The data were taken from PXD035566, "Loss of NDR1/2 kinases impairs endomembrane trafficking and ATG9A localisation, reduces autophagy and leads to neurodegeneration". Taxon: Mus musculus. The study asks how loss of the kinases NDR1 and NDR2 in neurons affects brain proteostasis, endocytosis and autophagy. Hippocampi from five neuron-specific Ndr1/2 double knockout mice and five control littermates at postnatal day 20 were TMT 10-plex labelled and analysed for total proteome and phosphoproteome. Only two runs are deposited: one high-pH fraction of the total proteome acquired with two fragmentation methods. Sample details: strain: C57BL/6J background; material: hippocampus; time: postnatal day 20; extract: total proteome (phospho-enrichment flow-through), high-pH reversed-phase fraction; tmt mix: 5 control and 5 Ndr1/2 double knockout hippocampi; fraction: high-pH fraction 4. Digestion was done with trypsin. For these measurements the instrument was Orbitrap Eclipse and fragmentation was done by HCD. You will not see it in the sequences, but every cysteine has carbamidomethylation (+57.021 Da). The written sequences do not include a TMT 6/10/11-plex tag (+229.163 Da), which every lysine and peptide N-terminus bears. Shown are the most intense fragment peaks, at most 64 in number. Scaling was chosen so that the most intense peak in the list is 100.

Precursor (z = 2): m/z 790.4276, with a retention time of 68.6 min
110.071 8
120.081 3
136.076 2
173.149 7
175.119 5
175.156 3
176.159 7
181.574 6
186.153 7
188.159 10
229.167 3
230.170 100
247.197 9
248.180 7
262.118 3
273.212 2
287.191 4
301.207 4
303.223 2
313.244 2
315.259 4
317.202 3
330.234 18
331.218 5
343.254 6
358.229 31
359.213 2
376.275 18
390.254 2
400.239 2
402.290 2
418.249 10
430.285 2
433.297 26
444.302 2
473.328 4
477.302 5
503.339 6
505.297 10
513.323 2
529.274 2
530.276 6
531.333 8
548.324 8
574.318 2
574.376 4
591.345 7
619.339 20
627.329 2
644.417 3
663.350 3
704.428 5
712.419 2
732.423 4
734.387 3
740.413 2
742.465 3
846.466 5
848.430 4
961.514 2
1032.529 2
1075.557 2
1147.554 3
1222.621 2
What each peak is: whole tag = 230.170; b1 = 358.229; y2 = 433.297; b3 = 619.339; y1 = 376.275; a1 = 330.234; b2 = 505.297; y3 = 548.324; a3 = 591.345; b5 = 846.466; a2 = 477.302; a4 = 704.428; b4 = 732.423; y6 = 848.430; imm F = 120.081; b8 = 1147.554; y5 = 734.387; y4 = 663.350; b7 = 1032.529; y8-18^2 = 529.274; y9 = 1222.621; y8 = 1075.557; y7 = 961.514
Proposed peptides:
1. QFNINADDGK	0.99
Mods: only the fixed ones
Monoisotopic mass: 1578.8408 Da
Error: -0.1 ppm
Intensity explained: 62%
Cleavages seen: 9 of 9
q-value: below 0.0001
Species: Mus musculus
Order taken from the database: none
Probably mixed in: GQDPLVPAPTK/2 at m/z 790.97, with b3 = 530.276; y3 = 574.376; b4 = 627.329; b5 = 740.413; y5 = 742.465